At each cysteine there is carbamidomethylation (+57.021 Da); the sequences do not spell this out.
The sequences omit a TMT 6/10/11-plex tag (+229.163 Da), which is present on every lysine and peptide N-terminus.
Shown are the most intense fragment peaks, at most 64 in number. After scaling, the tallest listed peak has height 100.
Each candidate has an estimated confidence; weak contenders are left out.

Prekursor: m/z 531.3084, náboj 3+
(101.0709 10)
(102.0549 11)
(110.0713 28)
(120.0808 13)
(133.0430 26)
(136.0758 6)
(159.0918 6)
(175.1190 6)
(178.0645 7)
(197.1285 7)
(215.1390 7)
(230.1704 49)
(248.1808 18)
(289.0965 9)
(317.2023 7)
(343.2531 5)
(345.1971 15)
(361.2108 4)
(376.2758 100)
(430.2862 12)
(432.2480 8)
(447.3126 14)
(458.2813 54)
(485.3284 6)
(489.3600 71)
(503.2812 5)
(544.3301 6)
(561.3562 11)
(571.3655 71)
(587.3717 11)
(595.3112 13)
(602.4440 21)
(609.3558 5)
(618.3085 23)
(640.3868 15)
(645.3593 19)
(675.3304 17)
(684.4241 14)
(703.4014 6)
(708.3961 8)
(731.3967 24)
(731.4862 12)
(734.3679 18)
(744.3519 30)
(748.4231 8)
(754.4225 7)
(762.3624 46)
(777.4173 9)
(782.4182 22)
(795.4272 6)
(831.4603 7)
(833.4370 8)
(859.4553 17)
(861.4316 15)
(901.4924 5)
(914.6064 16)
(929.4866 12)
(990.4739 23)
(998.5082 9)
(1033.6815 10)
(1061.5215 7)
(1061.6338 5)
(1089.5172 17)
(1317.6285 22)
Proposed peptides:
1) SWN(deam)GSVEILK | near certain
Elemental formula: C67[13C]8H120N14[15N]2O21 | Monoisotopic mass: 1590.9023 Da | Precursor error: +0.7 ppm | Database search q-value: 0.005 | From protein: Protein-glutamine gamma-glutamyltransferase E (TGM3, Q08188) | Position in protein: 249-258 | Precursor neutral mass: 1590.903 Da
Fragment assignments: 376.2758 y1, 489.3600 y2, 230.1704 intact tag, 762.3624 b5, 744.3519 b5-H2O, 990.4739 b7, 618.3085 b3, 602.4440 y3, 734.3679 a5, 675.3304 b4, 861.4316 b6, 731.4862 y4, 102.0549 imm E, 833.4370 a6, 317.2023 b1, 159.0918 imm W, 503.2812 b2

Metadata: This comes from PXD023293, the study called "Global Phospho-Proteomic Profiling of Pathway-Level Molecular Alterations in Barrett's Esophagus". The sample derives from Homo sapiens. Enzyme used for proteolysis: trypsin. The mass spectrometer was Q Exactive HF-X. The software merged each recognised isotope cluster into one peak at charge 1.